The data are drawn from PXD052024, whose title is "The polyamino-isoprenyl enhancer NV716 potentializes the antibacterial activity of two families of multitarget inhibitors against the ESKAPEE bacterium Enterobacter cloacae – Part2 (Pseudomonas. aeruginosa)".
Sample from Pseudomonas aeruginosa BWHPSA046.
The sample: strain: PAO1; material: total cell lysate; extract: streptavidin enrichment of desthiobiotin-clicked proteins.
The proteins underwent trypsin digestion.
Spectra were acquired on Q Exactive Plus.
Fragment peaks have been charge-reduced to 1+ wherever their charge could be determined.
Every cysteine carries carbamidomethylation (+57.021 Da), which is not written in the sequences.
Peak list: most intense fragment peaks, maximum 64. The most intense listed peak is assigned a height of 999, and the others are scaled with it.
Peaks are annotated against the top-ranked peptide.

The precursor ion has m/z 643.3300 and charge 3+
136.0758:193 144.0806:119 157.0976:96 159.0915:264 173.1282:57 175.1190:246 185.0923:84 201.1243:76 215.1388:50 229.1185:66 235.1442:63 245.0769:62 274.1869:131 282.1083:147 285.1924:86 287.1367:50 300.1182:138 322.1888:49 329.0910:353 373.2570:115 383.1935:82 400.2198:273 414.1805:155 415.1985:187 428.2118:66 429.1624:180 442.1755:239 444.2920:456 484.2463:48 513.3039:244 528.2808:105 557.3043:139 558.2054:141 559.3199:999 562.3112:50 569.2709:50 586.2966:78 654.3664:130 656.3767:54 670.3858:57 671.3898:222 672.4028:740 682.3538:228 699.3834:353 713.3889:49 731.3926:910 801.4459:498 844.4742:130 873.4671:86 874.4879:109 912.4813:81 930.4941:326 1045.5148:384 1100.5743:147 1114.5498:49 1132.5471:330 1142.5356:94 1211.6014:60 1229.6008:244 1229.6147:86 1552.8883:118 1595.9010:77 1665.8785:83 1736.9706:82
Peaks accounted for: 175.1190 [y1+], 274.1869 [y2+], 373.2570 [y3+], 444.2920 [y4+], 559.3199 [y5+], 672.4028 [y6+], 801.4459 [y7+], 930.4941 [y8+], 1045.5148 [y9+], 1132.5471 [y10+], 1229.6008 [y11+], 157.0976 [b1+], 285.1924 [b2+], 400.2198 [b3+], 513.3039 [b4+], 699.3834 [b5+], 912.4813 [y8-H2O+], 1211.6014 [y11-H2O+], 383.1935 [b3-NH3+], 682.3538 [b5-NH3+], 671.3898 [a5+], 185.0923 [int PS], 201.1243 [int DL-CO], 229.1185 [int DL], 245.0769 [int DE], 282.1083 [int PSD-H2O], 300.1182 [int PSD], 415.1985 [int DLW], 429.1624 [int PSDE], 558.2054 [int PSDEE], 159.0915 [imm(W)]
Likeliest peptide: [+43.0058]-LKDLWPSDEEIDAVVR
P(correct): 0.65
Competing matches: LK[+43.0058]DLWPSDEEIDAVVR (0.25)
The fragments leave the site open.
Measured neutral mass: 1926.968 Da